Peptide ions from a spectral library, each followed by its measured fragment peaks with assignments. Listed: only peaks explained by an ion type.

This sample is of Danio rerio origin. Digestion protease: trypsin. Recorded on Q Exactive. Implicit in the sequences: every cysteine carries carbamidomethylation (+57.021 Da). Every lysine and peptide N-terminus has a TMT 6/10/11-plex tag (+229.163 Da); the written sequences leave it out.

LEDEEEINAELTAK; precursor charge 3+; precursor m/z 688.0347
102.056 35 imm E
158.093 11 int NA-28
186.088 6 int NA
230.170 51 tag ion
376.275 41 y(1)
447.312 41 y(2)
472.298 17 b(2)
548.361 46 y(3)
587.323 36 b(3)
661.445 27 y(4)
716.367 10 b(4)
790.487 7 y(5)
817.415 11 a(5)
845.407 47 b(5)
946.455 25 a(6)
956.441 7 b(6)-18
974.452 100 b(6)
Confidence: confident

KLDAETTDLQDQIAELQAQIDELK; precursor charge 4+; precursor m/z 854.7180
101.072 11 imm Q
102.055 4 imm E
183.077 3 int AE-18
201.087 4 int AE
230.170 15 tag ion
242.151 4 int LQ
244.093 5 int QD
376.277 29 y(1)
408.274 12 b(3)^2+
489.360 16 y(2)
508.316 13 b(5)^2+
558.839 4 b(6)^2+
600.355 5 b(7)-18^2+
609.361 5 b(7)^2+
618.402 19 y(3)
657.873 4 b(8)-18^2+
666.875 100 b(8)^2+
723.418 24 b(9)^2+
733.431 30 y(4)
787.447 15 b(10)^2+
815.543 6 b(3)
844.960 25 b(11)^2+
846.516 20 y(5)
908.989 27 b(12)^2+
957.543 4 y(6)-17
974.575 14 y(6)
1045.608 17 y(7)
1173.673 4 y(8)
1333.729 4 b(20)-17^2+
Confidence: confident

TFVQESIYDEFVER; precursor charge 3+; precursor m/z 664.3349
101.072 22 imm Q
102.056 9 imm E
120.081 27 imm F
136.076 70 imm Y
175.119 48 y(1)
230.171 27 tag ion
245.077 11 int DE
258.108 6 int QE
279.098 24 int YD
287.135 8 y(2)-17
331.217 39 b(1)
408.140 22 int YDE
450.292 11 a(2)
478.287 95 b(2)
549.360 19 a(3)
550.299 33 y(4)
577.355 100 b(3)
679.342 38 y(5)
705.412 42 b(4)
794.366 26 y(6)
806.460 8 a(5)
834.455 32 b(5)
903.479 27 b(6)-18
957.434 42 y(7)
Confidence: confident